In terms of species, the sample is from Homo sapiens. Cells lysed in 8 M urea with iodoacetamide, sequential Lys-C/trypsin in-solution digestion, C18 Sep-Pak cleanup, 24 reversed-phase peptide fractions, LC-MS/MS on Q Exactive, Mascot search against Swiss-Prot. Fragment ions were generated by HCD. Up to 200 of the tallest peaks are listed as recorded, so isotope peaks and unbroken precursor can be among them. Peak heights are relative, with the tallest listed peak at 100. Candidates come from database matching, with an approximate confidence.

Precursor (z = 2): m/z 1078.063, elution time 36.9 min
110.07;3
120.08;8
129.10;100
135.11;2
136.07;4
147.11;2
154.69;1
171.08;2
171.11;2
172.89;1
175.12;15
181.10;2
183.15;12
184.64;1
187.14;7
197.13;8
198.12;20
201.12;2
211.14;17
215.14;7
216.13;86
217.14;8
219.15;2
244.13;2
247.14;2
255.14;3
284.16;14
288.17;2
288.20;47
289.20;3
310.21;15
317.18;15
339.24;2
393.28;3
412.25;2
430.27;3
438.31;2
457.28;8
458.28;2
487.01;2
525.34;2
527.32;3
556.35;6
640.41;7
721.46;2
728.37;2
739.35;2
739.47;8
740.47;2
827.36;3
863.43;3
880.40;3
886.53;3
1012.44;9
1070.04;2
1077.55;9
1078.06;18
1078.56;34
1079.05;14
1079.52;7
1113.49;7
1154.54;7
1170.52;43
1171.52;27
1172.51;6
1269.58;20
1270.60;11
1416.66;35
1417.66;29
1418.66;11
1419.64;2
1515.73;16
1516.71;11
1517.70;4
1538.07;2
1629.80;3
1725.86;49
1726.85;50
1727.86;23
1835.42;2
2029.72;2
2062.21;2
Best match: ITSKPIVFVGTGQTYC(+57.02)DLR (confident, 99%)
Theoretical neutral mass: 2154.1143 Da
Protein match: Signal recognition particle receptor subunit alpha (SRPRA, P08240)
Protein's organism: Homo sapiens
Observed mass: 2154.111 Da
Identified fragments:
| m/z | ion |
|---|---|
| 120.08 | imm(F) |
| 136.07 | imm(Y) |
| 175.12 | y1 |
| 183.15 | int PI-CO |
| 187.14 | a2 |
| 197.13 | b2-H2O |
| 198.12 | int SK-H2O |
| 211.14 | int PI |
| 215.14 | b2 |
| 216.13 | int SK |
| 217.14 | int SK+i |
| 219.15 | int VF-CO |
| 247.14 | int VF |
| 284.16 | b3-H2O |
| 288.20 | y2 |
| 289.20 | y2+i |
| 310.21 | int PIV |
| 317.18 | int TSK |
| 339.24 | int KPI |
| 412.25 | b4-H2O |
| 430.27 | b4 |
| 438.31 | int KPIV |
| 457.28 | int PIVF |
| 458.28 | int PIVF+i |
| 527.32 | b5 |
| 556.35 | int PIVFV |
| 640.41 | b6 |
| 721.46 | b7-H2O |
| 739.47 | b7 |
| 740.47 | b7+i |
| 827.36 | y6 |
| 863.43 | y15(2+) |
| 886.53 | b8 |
| 1012.44 | y8 |
| 1078.06 | prec(2+) |
| 1078.56 | prec(2+)+i |
| 1113.49 | y9 |
| 1170.52 | y10 |
| 1171.52 | y10+i |
| 1269.58 | y11 |
| 1416.66 | y12 |
| 1417.66 | y12+i |
| 1418.66 | y12+2i |
| 1515.73 | y13 |
| 1725.86 | y15 |
| 1726.85 | y15+i |
| 1727.86 | y15+2i |